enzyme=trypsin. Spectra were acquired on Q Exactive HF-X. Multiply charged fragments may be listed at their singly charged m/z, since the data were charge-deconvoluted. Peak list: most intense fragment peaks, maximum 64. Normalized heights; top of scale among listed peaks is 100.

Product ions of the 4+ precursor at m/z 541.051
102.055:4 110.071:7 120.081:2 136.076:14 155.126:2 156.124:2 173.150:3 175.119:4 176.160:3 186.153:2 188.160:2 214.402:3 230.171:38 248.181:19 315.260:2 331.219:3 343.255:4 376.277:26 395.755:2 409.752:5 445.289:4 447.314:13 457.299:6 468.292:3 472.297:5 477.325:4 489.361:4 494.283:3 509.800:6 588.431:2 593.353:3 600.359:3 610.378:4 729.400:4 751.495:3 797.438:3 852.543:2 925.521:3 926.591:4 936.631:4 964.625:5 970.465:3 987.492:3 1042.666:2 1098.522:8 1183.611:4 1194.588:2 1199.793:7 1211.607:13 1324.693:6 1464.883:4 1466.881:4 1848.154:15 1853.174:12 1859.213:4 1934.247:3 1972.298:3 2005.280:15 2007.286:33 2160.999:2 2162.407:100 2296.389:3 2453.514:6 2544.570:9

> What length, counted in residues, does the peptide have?
14 residues in total.

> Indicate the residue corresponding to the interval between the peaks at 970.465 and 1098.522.
Taking the difference yields 128.057, in agreement with glutamine (Q), residue mass 128.059.

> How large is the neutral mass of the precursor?
From (m/z − 1.00728) × 4 we get 2160.175 Da.

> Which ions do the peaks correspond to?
[(376.28, "y(1) +K[+229.1629]"), (447.31, "y(2) +A"), (610.38, "y(3) +Y"), (970.47, "b(6)"), (1098.52, "b(7) +Q"), (1211.61, "b(8) +L"), (1324.69, "b(9) +L"), (593.35, "y(3)-NH3"), (1194.59, "b(8)-NH3"), (1183.61, "a(8)"), (102.06, "imm(E)"), (110.07, "imm(H)"), (136.08, "imm(Y)"), (230.17, "intact tag")]

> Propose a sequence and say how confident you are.
C[+57.0215]K[+229.1629]AEHDQLLLNYAK[+229.1629] (99%)

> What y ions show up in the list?
y1, y2 and y3.

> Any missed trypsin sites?
The number of missed sites is 1: after K2.

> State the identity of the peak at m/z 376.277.
Assignment for m/z 376.277: y(1), i.e. the last residue (K), charge 1+.